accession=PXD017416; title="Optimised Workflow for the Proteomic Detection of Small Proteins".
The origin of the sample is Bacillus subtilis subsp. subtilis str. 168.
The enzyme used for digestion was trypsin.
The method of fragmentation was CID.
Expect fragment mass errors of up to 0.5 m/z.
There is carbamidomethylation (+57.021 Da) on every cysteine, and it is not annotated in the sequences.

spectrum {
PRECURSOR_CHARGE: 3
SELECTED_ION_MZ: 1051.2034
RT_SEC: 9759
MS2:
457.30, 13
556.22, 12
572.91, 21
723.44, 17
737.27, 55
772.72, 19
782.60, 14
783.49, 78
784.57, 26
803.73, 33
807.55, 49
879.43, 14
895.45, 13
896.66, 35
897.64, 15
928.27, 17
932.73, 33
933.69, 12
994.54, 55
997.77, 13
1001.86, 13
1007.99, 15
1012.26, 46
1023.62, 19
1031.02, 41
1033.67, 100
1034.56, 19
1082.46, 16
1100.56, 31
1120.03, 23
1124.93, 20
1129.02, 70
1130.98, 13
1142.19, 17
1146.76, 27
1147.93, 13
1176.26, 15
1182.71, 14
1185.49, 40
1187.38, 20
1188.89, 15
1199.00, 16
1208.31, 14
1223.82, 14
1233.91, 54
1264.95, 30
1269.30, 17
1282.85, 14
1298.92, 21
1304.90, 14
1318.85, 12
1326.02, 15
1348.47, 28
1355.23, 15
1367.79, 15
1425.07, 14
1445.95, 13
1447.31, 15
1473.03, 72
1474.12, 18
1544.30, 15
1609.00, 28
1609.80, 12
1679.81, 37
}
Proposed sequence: (carb)-GGGEIVNLLGNGSAYYAPAASLTEMVEAILK (confidence 85%)
Elemental formula: C139H223N35O46S | Bond coverage: 14 of 30 | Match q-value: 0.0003 | From protein: Malate dehydrogenase (mdh, P49814) | Organism: Bacillus subtilis | Order taken from the database: G1-I5, N7-L8, G10-A14, P18-A19, M25-K31
Peak assignments: [(457.30, "b5+"), (723.44, "b15++"), (737.27, "y14++"), (772.72, "y15++"), (783.49, "b8+"), (784.57, "b8+ isotope"), (803.73, "y7+"), (896.66, "b9+"), (897.64, "b9+ isotope"), (932.73, "y8+"), (933.69, "y8+ isotope"), (994.54, "b21-H2O++"), (1033.67, "y9+"), (1034.56, "y9+ isotope"), (1129.02, "y22++"), (1146.76, "y10+"), (1147.93, "y10+ isotope"), (1185.49, "y23++"), (1233.91, "y11+"), (1282.85, "b14+"), (1298.92, "y25++"), (1304.90, "y12+"), (1348.47, "y26++"), (1445.95, "b15+"), (1473.03, "y14+"), (1474.12, "y14+ isotope"), (1609.00, "b16+"), (1679.81, "b17+")]